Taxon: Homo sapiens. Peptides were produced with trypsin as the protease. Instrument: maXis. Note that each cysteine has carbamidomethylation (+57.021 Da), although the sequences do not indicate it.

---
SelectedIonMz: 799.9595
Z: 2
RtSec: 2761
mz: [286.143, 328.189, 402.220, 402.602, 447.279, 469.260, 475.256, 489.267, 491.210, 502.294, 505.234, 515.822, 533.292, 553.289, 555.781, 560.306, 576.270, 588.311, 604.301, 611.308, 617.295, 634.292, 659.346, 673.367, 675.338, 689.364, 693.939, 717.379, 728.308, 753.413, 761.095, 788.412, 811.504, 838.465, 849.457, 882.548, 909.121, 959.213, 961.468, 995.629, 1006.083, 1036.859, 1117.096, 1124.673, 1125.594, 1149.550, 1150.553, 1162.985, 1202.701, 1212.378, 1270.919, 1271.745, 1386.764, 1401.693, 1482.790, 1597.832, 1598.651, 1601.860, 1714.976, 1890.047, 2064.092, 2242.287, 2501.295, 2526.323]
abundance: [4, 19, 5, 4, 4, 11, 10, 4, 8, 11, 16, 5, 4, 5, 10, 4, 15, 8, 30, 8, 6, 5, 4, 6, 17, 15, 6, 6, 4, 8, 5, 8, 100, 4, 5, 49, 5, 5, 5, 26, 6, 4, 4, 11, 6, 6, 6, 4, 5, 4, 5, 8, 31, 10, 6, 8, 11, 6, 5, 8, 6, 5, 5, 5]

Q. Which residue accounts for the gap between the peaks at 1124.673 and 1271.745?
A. The spacing comes out at 147.072. That corresponds to phenylalanine (F), residue mass 147.068.

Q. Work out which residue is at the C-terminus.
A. Arginine (R).

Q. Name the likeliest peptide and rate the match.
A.
#1 VIDFELAPIVDLVR | 99%

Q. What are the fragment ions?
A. 811.50 -> y7; 882.55 -> y8; 1386.76 -> y12; 604.30 -> b5; 995.63 -> y9; 328.19 -> b3; 505.23 -> internal-IDFE; 502.29 -> y4; 1124.67 -> y10; 475.26 -> b4; 1271.75 -> y11; 788.41 -> b7; 717.38 -> b6

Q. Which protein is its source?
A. Complement component C6 (C6, P13671), residues 482 to 495.